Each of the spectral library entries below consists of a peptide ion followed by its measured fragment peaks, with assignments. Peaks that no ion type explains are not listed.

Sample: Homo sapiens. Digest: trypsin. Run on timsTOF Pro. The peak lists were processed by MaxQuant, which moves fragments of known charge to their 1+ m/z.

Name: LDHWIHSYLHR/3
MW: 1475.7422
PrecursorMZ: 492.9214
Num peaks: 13
348.161 28 b3-H2O
406.709 24 y6^2+
425.262 23 y3
486.918 100 precursor-H2O^3+
552.254 29 b4
588.325 26 y4
615.830 25 y9-H2O^2+
675.358 99 y5
682.333 75 y10^2+
812.426 26 y6
925.509 31 y7
1111.566 33 y8
1248.630 55 y9
Probability: 0.99

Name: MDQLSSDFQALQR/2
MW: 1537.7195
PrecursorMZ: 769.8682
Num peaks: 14
375.134 67 b3
416.258 14 y3
460.222 10 a4
487.298 36 y4
488.212 4 b4
557.243 10 b5-H2O
575.247 12 b5
615.361 12 y5
762.421 26 y6
877.457 28 y7
964.484 47 y8
1051.519 100 y9
1164.614 23 y10
1274.656 21 y11-H2O
Probability: 0.99